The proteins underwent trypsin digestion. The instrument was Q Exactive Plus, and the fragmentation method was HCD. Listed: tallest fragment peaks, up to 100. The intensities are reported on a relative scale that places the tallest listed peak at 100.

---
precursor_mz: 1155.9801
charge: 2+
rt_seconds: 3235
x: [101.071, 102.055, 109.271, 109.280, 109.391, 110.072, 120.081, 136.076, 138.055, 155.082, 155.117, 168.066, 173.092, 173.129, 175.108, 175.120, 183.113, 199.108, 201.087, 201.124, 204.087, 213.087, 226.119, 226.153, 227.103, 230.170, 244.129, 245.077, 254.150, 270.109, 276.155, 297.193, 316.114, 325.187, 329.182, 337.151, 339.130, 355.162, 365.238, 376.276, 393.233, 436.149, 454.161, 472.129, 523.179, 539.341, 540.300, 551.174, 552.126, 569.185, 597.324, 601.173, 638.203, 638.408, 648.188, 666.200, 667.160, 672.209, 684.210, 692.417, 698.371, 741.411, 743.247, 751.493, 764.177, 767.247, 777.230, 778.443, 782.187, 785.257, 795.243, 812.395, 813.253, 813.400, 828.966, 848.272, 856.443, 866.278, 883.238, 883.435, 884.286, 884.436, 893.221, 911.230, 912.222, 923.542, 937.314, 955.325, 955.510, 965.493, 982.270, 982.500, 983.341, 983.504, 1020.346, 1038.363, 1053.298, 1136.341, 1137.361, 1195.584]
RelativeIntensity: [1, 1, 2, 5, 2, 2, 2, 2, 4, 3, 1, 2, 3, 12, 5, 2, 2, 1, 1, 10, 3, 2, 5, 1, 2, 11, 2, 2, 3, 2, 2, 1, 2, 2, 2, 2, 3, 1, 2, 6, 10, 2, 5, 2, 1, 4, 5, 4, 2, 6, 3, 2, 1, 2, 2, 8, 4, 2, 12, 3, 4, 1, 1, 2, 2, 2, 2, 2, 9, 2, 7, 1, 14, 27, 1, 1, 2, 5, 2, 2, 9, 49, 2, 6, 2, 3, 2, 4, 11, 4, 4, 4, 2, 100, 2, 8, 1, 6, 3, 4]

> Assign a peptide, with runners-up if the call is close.
(tmt)-YFGTDAVPDGS(ph)DDDEAATVG
Chance of being right: 0.95

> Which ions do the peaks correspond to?
b7 = 983.50, b6 = 884.44, b5 = 813.40, int TV-CO = 173.13, a7 = 955.51, cleaved tag = 230.17, int TV = 201.12, b1 = 393.23, b2 = 540.30, y2 = 175.11, int AAT-H2O = 226.12, int PDGS(ph)DD = 667.16, b9 = 1195.58, b7-H2O = 965.49, b4 = 698.37, int AT = 173.09, int AT-H2O = 155.08, b3 = 597.32, y3 = 276.16, immonium F = 120.08, int AAT = 244.13, int DE = 245.08, int DEA = 316.11, a6 = 856.44, a1 = 365.24, int PD = 213.09, int PDG = 270.11, y4-H2O = 329.18, int TV-H2O = 183.11, immonium Y = 136.08, int EA = 201.09, immonium E = 102.06